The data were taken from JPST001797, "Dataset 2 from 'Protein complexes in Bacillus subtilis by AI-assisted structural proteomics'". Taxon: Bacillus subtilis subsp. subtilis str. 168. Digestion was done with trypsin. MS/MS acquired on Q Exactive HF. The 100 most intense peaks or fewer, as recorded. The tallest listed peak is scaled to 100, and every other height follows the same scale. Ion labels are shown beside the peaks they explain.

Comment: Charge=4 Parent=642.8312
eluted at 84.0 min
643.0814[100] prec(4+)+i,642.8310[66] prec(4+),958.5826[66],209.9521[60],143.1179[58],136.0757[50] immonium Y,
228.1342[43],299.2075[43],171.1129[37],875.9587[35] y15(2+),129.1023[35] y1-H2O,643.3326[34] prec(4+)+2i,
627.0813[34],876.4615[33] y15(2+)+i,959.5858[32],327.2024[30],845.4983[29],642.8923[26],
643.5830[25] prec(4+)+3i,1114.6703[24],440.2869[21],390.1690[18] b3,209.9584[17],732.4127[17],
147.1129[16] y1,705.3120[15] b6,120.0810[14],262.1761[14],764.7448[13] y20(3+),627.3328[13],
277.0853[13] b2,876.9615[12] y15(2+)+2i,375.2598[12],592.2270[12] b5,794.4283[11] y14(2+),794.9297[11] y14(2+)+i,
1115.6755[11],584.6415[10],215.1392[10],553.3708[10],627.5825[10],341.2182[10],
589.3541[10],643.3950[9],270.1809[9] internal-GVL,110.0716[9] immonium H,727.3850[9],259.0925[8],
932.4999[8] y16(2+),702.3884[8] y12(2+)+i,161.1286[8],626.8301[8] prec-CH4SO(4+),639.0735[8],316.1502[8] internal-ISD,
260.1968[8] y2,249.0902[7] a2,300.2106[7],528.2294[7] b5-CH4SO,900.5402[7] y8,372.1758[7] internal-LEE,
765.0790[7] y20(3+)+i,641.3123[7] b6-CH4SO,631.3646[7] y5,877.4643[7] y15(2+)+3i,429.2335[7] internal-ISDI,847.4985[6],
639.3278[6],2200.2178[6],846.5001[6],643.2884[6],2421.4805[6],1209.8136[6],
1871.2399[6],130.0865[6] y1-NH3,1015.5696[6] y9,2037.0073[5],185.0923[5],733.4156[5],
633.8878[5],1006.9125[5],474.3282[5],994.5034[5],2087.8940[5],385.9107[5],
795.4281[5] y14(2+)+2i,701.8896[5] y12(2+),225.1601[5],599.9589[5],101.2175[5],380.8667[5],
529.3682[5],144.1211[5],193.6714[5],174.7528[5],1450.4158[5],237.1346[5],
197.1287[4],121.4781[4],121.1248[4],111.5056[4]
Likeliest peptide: M[+15.9949]EISDIIYGQHHIDGVLEELIK - near certain, 99%
PTMs: oxidation on M1; Chemical formula: C114H182N28O37S; Bond coverage: 12 of 21; Protein: Uncharacterized protein YdhJ (ydhJ, O05502); Location: 1-22; Observed mass: 2567.296 Da